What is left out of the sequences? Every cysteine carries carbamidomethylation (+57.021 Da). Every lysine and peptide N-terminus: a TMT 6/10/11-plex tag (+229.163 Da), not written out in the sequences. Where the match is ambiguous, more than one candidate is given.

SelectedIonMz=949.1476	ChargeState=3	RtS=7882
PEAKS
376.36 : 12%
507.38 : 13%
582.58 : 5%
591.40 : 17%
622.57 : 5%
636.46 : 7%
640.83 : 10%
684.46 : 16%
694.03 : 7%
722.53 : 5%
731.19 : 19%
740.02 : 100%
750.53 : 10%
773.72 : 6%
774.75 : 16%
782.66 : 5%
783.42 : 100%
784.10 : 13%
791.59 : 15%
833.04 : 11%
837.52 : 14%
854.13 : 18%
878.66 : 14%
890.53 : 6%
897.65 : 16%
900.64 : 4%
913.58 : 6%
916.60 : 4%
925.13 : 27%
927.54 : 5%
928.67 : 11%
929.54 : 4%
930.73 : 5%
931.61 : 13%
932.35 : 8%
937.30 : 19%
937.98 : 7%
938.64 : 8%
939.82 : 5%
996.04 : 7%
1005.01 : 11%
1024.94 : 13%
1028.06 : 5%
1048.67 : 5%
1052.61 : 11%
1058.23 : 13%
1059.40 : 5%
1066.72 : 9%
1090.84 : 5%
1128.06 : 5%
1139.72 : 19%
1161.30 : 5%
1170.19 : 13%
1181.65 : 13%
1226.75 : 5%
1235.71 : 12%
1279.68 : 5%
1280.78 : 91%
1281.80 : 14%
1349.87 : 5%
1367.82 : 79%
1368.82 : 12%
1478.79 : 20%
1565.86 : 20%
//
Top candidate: TFISLSSTDVSPNQSNTSNEMK
Confidence: 99%
Molecular formula: C114[13C]8H199N29[15N]2O44S; Calculated mass: 2844.4217 Da; Mass error: -0.3 ppm; Explained intensity: 75%; Backbone bonds with an ion: 15 of 21; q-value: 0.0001; Observed mass: 2844.421 Da; Residues whose order the peaks leave open: T1-I3, S4-L5, S7-T8, P12-Q14
Fragment matches: y1 376.36, y2 507.38, y3 636.46, y4 750.53, y5 837.52, y6 938.64, y7 1052.61, y8 1139.72, y11 1478.79, y11++ 740.02, y12 1565.86, y12++ 783.42, y13++ 833.04, y14++ 890.53, y17++ 1028.06, y19++ 1128.06, b3 591.40, b5 791.59, b6 878.66, b8 1066.72, b9 1181.65, b10 1280.78, b11 1367.82, b11++ 684.46, b14++ 854.13, b15++ 897.65, b17++ 1005.01, b20++ 1170.19, b21++ 1235.71, b11-H2O 1349.87, b17-H2O++ 996.04, b20-H2O++ 1161.30, b21-H2O++ 1226.75, y6 M+1 939.82, b10 M+1 1281.80, b11 M+1 1368.82

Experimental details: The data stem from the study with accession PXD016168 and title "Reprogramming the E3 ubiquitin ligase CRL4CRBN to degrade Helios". organism=Homo sapiens. Sample conditions: run type: fraction series; strain: Jurkat; material: cells; health: T-cell acute lymphoblastic leukemia cell line; time: 4 hours; tmt channels: vehicle (DMSO) x3, ALV1 1 µM, ALV2 1 µM; fraction: 17. Enzyme used for proteolysis: trypsin. MS/MS on Orbitrap Fusion Lumos, fragmentation by CID. Expect fragment mass errors of up to 0.5 m/z.